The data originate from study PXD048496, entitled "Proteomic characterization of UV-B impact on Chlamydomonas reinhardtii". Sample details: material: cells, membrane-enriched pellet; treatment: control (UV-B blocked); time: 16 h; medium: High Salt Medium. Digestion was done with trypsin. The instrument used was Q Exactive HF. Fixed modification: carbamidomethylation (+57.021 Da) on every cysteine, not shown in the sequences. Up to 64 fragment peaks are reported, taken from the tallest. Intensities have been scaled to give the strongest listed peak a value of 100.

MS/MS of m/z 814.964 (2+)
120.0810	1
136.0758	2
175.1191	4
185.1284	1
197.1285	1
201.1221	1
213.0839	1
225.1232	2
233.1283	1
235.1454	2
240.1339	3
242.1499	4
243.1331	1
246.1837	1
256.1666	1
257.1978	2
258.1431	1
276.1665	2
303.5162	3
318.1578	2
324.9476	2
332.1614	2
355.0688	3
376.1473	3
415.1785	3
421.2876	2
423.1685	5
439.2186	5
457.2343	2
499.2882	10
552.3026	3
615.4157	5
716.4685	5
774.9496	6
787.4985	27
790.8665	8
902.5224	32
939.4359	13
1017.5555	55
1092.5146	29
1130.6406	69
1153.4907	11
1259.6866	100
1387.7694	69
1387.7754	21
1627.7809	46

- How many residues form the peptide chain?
  Number of residues: 14.

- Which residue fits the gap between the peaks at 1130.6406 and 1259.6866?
  The difference is 129.0460, which corresponds to glutamate (E), residue mass 129.0426.

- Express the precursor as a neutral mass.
  It is 1627.913 Da, since (m/z − 1.00728) × 2 gives that value.

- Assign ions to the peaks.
    175.1191 y1
  225.1232 b2-NH3
  240.1339 internal-KE-H2O
  242.1499 b2
  243.1331 internal-EL
  258.1431 internal-KE
  276.1665 y2
  457.2343 b8^2
  499.2882 b4
  615.4157 y5
  716.4685 y6
  787.4985 y7
  902.5224 y8
  1017.5555 y9
  1130.6406 y10
  1259.6866 y11
  1387.7754 y12

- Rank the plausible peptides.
  LQKELDDATLLLTR, 0.99